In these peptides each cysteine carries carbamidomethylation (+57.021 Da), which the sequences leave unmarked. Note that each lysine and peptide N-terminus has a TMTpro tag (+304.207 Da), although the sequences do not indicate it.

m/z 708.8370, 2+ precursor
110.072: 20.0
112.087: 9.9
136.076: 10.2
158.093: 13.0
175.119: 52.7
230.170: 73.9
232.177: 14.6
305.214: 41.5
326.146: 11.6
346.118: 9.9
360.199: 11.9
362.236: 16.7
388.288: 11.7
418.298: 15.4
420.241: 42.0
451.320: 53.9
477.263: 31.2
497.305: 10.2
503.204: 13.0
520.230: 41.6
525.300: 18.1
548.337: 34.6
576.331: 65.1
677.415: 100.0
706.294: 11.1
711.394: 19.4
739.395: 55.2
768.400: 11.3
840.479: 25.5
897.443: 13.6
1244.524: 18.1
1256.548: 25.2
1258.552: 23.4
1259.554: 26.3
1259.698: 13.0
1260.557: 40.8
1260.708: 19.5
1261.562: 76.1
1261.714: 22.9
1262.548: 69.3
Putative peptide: GYWGECGQR - 99%
PTMs: only the fixed ones
Calculated mass: 1415.6577 Da
Share of listed intensity explained: 23%
Backbone bonds with an ion: 7 of 8
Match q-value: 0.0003
Measured neutral mass: 1415.659 Da
Residues whose order the peaks leave open: G7-Q8
Assigned peaks: imm R-NH3 112.087 | imm Y 136.076 | y1-NH3 158.093 | y1 175.119 | intact tag 305.214 | y3 360.199 | b1 362.236 | a2 497.305 | y4-NH3 503.204 | y4 520.230 | b2 525.300 | y6 706.294 | b4 768.400 | b5 897.443
Apparently also in the isolation window: DGVYPEK [z=2] - y1 451.320 | b2 477.263 | b3 576.331 | y3 677.415 | b4 739.395 | y4 840.479

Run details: Origin (species): Arabidopsis thaliana. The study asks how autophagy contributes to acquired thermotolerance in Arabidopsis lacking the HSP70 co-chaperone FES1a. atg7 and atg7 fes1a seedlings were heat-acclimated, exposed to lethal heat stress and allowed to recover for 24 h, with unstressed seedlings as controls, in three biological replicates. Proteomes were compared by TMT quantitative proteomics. The sample: material: seedlings; medium: MS solid medium. The protease used was trypsin. Acquisition details: instrument Q Exactive HF, fragmentation HCD.